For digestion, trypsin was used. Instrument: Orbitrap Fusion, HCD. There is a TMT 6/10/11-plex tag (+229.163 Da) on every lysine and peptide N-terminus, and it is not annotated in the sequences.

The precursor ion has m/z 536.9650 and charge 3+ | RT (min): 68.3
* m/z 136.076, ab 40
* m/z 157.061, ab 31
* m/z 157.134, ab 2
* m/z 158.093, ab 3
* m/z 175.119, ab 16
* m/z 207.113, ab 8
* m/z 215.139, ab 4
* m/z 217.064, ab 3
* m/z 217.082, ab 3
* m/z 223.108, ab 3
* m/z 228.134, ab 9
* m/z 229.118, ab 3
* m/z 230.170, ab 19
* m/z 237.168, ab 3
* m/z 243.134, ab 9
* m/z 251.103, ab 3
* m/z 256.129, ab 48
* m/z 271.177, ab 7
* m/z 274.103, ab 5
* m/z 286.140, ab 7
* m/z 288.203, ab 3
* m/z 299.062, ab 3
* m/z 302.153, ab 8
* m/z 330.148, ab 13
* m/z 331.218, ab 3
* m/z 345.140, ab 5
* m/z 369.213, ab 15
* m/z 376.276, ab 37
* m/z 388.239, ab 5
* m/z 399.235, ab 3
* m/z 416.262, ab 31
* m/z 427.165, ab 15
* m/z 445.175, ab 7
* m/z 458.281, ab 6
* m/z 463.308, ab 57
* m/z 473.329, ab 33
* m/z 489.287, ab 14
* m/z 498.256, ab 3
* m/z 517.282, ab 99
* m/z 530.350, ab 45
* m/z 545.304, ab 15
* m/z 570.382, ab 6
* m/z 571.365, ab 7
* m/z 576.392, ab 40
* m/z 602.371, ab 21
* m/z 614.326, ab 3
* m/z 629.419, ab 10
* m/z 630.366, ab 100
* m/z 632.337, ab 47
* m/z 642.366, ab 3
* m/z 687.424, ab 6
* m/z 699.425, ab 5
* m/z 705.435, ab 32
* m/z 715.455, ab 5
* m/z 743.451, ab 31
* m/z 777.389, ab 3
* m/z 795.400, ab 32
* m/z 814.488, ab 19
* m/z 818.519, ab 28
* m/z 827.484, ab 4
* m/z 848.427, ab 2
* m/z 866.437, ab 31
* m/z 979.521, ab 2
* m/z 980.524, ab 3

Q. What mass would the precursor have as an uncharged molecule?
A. From (m/z − 1.00728) × 3 we get 1607.873 Da.

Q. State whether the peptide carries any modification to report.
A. None.

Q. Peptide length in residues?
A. Number of residues: 13.

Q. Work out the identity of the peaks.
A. 136.076 -> imm Y, 158.093 -> y1-NH3, 175.119 -> y1, 215.139 -> int(EI-CO), 217.082 -> int(SE), 223.108 -> int(YS-CO), 230.170 -> cleaved tag, 243.134 -> int(EI), 251.103 -> int(YS), 271.177 -> y2-NH3, 274.103 -> int(SEG), 288.203 -> y2, 331.218 -> b1, 345.140 -> int(SEGA), 388.239 -> b2, 399.235 -> y4-NH3, 416.262 -> y4, 489.287 -> a3, 517.282 -> b3, 545.304 -> y5, 602.371 -> a4, 614.326 -> y6-H2O, 630.366 -> b4, 632.337 -> y6, 715.455 -> a5, 743.451 -> b5, 777.389 -> y7-H2O, 795.400 -> y7, 814.488 -> b6, 848.427 -> y8-H2O, 866.437 -> y8, 979.521 -> y9, 980.524 -> y9 isotope

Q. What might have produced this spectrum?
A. TGEIIAYSEGAIR
Confidence: 99%

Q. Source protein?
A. ER membrane protein complex subunit 6 (EMC6, Q9VBZ8), residues 11 to 23.

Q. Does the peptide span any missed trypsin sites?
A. Count: 0.

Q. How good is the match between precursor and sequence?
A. theoretical_mz=536.9647; error=+0.6 ppm.